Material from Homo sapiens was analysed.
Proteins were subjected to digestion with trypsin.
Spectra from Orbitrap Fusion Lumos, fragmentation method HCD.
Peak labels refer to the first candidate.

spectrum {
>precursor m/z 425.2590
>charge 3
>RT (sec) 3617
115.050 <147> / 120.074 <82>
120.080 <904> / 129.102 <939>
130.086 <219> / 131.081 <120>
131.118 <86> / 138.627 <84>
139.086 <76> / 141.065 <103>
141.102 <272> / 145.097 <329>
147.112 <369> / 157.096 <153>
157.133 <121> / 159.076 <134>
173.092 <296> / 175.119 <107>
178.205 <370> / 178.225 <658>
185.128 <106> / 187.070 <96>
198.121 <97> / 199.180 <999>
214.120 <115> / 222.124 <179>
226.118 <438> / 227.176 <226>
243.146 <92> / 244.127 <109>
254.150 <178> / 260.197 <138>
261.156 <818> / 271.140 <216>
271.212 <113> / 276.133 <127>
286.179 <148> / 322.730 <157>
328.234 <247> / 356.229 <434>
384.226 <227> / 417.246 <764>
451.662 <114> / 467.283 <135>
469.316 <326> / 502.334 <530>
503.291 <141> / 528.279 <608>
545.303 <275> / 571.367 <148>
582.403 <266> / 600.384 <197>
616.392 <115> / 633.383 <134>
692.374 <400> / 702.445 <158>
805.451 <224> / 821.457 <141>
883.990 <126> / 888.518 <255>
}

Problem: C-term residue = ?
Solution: Lysine (K)

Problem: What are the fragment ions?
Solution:
147.112  y_1 +K
261.156  y_2 +N
131.081  y_2(2+)
417.246  y_4 +GV
545.303  y_5 +Q
692.374  y_6 +F
805.451  y_7 +L
227.176  b_2 +LL
469.316  b_3 +K(gg)
582.403  b_4 +L
129.102  y_1-H2O
130.086  y_1-NH3
243.146  y_2-H2O
244.127  y_2-NH3
528.279  y_5-NH3
356.229  b_5-H2O(2+)
199.180  a_2
157.096  internal-GV
214.120  internal-VN
271.140  internal-GVN
276.133  internal-FQ
120.080  immonium F

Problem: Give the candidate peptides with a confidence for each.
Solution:
1. LLK(gg)LFQGVNK, confident